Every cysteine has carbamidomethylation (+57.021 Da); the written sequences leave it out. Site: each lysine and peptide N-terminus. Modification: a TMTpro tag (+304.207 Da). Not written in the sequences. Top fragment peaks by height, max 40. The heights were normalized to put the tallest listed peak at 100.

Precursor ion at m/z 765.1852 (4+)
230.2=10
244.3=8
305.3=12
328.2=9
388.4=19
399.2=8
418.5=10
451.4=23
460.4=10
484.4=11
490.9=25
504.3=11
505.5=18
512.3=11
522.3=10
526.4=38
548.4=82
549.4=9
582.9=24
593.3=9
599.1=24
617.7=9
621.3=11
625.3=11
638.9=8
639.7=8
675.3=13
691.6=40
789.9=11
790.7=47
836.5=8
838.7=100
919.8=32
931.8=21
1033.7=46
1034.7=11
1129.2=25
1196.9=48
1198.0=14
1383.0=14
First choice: LSWVENYWPDDALLAKPK [confident]
Formula: C126[13C]21H224N26[15N]6O37
Theoretical neutral mass: 3056.7157 Da
Precursor error: -1.3 ppm
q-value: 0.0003
Interpreted peaks: b2-H2O++ 244.3, b1 418.5, y1 451.4, b2 505.5, y4++ 526.4, y2 548.4, y2 isotope 549.4, b7++ 599.1, y7++ 675.3, b3 691.6, b4 790.7, y10++ 838.7, b5 919.8, y11++ 931.8, b6 1033.7, b6 isotope 1034.7, b7 1196.9, b7 isotope 1198.0, b8 1383.0

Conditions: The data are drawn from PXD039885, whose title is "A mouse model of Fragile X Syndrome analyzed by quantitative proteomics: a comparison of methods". Organism of origin: Mus musculus. The sample: material: cerebellum; tmt mix: wild type and Fmr1 knockout. The peptides result from digestion with trypsin. Fragmentation by HCD; spectra measured on Orbitrap Eclipse. Fragment m/z values are accurate only to about 0.5.